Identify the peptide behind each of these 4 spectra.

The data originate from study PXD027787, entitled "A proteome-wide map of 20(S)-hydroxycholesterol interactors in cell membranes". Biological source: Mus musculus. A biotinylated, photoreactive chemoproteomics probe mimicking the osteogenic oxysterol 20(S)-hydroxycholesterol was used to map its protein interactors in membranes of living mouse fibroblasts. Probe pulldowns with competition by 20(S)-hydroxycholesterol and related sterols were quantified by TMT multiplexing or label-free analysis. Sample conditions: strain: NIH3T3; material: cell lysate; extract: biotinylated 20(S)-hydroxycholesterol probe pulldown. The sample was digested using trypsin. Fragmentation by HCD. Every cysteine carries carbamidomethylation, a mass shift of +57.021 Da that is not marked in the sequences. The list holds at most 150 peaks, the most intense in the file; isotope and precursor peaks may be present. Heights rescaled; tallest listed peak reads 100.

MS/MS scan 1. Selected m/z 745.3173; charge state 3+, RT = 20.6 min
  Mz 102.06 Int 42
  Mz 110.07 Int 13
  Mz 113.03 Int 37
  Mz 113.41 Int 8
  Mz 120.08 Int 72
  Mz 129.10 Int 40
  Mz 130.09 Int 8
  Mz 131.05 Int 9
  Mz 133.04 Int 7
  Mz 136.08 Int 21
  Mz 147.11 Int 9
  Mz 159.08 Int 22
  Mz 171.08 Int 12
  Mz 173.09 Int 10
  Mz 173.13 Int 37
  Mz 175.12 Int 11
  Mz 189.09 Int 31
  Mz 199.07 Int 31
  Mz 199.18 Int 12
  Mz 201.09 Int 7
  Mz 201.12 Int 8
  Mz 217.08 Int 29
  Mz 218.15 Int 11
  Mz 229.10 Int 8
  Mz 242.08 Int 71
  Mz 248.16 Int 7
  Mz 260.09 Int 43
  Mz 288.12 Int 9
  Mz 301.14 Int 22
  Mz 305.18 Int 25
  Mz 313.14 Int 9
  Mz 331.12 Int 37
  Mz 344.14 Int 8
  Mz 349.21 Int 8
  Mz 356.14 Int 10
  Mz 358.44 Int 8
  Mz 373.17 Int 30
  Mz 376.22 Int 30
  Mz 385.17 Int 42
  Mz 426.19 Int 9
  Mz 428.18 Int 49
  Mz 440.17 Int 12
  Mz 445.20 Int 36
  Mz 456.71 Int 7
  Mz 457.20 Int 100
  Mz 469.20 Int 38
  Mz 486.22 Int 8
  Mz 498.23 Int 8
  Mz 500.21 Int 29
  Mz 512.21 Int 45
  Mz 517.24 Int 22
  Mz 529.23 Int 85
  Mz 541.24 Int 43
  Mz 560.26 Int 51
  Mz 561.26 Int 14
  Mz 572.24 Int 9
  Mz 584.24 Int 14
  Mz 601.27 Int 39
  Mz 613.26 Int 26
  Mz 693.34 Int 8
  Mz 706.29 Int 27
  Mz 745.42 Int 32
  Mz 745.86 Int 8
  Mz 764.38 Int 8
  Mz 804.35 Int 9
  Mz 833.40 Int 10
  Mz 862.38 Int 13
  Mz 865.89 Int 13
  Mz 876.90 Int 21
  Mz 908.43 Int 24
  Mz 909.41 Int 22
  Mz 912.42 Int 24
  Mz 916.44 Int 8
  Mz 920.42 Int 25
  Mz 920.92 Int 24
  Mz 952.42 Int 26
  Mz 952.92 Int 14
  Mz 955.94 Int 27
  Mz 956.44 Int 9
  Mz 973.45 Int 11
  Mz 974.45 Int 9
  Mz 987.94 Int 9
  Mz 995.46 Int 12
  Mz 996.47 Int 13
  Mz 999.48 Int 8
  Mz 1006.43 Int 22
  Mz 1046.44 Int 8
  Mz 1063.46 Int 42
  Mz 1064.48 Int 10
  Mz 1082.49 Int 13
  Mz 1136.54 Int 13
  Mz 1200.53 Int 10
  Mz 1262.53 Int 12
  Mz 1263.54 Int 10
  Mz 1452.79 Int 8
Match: [+43.0058]-SEASSFSASHHM[+15.9949]TYFEASAK [high, 90%]
Ion assignments: 102.06 imm. E, 110.07 imm. H, 120.08 imm. F, 129.10 y1-18, 130.09 y1-17, 131.05 b1, 136.08 imm. Y, 147.11 y1, 201.12 y2-17, 218.15 y2, 242.08 b2-18, 260.09 b2, 288.12 int. EAS, 305.18 y3, 331.12 b3, 376.22 y4, 916.44 y8, 920.42 y17-64^2+, 920.92 y17-64^2+ isotope, 952.42 y17^2+, 952.92 y17^2+ isotope, 955.94 y18-64^2+, 956.44 y18-64^2+ isotope, 987.94 y18^2+, 999.48 y9-64, 1046.44 y9-17, 1136.54 y10-64, 1200.53 y10

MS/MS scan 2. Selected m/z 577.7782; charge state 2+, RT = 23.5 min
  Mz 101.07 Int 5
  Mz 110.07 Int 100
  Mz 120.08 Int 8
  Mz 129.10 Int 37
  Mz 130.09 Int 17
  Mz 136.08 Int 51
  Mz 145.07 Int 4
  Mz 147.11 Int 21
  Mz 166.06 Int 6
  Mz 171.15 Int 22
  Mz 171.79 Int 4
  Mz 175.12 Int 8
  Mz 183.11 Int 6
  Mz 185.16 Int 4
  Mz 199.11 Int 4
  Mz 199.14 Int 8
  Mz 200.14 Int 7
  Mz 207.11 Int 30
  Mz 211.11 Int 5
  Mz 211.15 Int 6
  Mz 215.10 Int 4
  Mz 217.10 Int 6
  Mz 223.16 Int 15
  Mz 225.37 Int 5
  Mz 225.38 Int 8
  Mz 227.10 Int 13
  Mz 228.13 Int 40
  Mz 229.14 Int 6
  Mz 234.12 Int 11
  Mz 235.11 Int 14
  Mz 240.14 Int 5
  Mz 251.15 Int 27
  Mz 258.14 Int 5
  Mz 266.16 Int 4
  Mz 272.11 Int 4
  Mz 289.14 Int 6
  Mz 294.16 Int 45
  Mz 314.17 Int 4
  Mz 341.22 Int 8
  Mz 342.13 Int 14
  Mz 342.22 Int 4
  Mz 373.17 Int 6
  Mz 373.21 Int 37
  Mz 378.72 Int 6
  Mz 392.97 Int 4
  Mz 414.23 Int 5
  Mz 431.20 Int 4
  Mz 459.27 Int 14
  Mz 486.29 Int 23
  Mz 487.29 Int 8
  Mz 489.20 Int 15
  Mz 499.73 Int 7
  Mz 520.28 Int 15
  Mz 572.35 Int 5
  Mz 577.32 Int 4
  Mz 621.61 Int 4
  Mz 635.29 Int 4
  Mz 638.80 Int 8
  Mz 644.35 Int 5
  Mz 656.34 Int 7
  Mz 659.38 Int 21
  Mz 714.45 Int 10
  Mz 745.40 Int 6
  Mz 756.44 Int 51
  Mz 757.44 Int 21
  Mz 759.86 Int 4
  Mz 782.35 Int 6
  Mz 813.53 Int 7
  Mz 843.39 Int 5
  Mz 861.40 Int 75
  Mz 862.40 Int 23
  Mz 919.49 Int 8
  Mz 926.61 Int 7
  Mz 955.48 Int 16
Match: [+43.0058]-LHPEDFPEK [high, 85%]
Ion assignments: 110.07 imm. H, 120.08 imm. F, 129.10 a1, 130.09 y1-17, 147.11 y1, 199.11 int. PE-28, 227.10 int. PE, 258.14 y2-18, 266.16 a2, 294.16 b2, 342.13 int. PED, 373.21 y3, 431.20 y7^2+, 489.20 int. PEDF, 499.73 y8^2+, 520.28 y4, 782.35 b6, 843.39 y7-18, 861.40 y7, 862.40 y7 isotope

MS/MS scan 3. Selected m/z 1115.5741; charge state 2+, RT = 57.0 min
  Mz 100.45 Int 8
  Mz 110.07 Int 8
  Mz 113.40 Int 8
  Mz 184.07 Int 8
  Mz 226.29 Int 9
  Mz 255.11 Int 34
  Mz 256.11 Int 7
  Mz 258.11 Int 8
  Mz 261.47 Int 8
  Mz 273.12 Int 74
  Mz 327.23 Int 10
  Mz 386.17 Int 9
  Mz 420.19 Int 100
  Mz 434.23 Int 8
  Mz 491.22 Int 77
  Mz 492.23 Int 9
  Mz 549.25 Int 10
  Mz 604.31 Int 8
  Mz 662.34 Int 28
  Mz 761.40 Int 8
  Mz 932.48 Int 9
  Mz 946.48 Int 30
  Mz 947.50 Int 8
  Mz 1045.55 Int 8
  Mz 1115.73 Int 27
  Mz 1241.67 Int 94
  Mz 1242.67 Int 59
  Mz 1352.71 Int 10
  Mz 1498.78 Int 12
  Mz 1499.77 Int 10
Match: [+43.0058]-ASAFALQEQPVVNAVIDDATK [high, 90%]
Ion assignments: 184.07 b2-18, 255.11 b3-18, 256.11 b3-18 isotope, 258.11 int. QE, 273.12 b3, 386.17 int. QEQ, 420.19 b4, 434.23 y4, 491.22 b5, 492.23 b5 isotope, 549.25 y5, 604.31 b6, 662.34 y6, 761.40 y7, 946.48 y9, 1045.55 y10, 1241.67 y12, 1242.67 y12 isotope, 1352.71 y13-17, 1498.78 y14

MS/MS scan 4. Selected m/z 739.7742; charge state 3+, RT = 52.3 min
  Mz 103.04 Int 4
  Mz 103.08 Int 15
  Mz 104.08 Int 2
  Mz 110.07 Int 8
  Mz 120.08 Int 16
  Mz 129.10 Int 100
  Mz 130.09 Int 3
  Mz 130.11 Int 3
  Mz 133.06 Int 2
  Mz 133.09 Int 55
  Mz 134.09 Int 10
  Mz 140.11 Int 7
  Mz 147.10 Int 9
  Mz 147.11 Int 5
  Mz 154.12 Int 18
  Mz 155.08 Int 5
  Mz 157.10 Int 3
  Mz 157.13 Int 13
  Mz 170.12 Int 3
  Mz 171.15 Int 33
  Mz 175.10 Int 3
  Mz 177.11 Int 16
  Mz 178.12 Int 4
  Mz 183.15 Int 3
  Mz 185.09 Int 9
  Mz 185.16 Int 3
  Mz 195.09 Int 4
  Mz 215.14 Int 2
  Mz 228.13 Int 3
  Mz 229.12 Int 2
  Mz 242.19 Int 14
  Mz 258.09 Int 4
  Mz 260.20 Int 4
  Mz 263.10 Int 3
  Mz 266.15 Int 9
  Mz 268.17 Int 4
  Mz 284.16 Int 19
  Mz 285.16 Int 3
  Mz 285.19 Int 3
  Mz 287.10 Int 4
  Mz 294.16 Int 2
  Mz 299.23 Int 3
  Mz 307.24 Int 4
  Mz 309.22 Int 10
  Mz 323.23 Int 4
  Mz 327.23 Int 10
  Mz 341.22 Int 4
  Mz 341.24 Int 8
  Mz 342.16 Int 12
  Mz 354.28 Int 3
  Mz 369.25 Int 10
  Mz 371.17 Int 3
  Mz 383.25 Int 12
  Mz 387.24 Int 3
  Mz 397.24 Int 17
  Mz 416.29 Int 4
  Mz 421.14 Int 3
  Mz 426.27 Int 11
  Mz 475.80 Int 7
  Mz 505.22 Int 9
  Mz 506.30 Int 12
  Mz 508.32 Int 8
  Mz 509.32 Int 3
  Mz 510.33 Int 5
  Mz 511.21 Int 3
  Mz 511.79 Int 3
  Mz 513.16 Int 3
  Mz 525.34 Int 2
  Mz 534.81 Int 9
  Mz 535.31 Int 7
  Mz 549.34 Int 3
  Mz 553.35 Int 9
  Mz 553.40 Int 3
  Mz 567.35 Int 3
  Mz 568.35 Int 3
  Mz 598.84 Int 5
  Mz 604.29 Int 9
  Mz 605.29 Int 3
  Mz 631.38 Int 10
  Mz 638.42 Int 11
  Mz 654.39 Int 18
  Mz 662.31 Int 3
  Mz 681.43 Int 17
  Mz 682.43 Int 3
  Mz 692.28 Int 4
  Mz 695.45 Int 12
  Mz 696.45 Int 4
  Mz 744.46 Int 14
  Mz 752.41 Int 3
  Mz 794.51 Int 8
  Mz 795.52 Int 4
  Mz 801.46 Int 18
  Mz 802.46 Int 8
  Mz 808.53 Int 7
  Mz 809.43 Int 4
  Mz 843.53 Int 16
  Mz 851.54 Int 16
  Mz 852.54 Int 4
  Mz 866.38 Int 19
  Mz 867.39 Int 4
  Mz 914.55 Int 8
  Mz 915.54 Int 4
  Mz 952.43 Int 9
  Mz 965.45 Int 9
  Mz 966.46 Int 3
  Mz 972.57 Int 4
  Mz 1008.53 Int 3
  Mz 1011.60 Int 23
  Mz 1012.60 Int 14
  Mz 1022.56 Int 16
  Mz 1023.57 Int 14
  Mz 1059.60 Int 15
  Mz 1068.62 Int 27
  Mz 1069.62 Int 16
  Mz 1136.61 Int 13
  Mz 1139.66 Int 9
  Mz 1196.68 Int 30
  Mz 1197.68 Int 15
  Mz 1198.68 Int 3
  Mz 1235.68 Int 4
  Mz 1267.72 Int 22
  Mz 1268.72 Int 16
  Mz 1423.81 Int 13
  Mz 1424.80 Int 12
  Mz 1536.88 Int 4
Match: [+43.0058]-LKPSVIIGVAGAGPLFTHGVIK [high, 90%]
Ion assignments: 110.07 imm. H, 120.08 imm. F, 129.10 a1, 130.09 y1-17, 130.11 a1 isotope, 147.11 y1, 155.08 int. GP, 157.10 b1, 185.09 int. PS, 195.09 int. HG, 228.13 int. GVA, 242.19 y2-18, 260.20 y2, 266.15 int. PSV-18, 268.17 b2-17, 284.16 int. PSV, 285.16 int. GVAG, 285.19 b2, 294.16 int. HGV, 341.22 b6^2+, 397.24 int. PSVI, 416.29 y4, 426.27 b8^2+, 475.80 b9^2+, 506.30 y9^2+, 510.33 int. PSVII, 534.81 y10^2+, 535.31 y10^2+ isotope, 553.35 y5, 567.35 int. PSVIIG, 598.84 y12^2+, 654.39 y6, 681.43 b6, 682.43 b6 isotope, 794.51 b7, 795.52 b7 isotope, 801.46 y7, 802.46 y7 isotope, 851.54 b8, 852.54 b8 isotope, 914.55 y8, 915.54 y8 isotope, 1011.60 y9, 1012.60 y9 isotope, 1068.62 y10, 1069.62 y10 isotope, 1139.66 y11, 1196.68 y12, 1197.68 y12 isotope, 1198.68 y12 2nd isotope, 1267.72 y13, 1268.72 y13 isotope, 1423.81 y15, 1424.80 y15 isotope, 1536.88 y16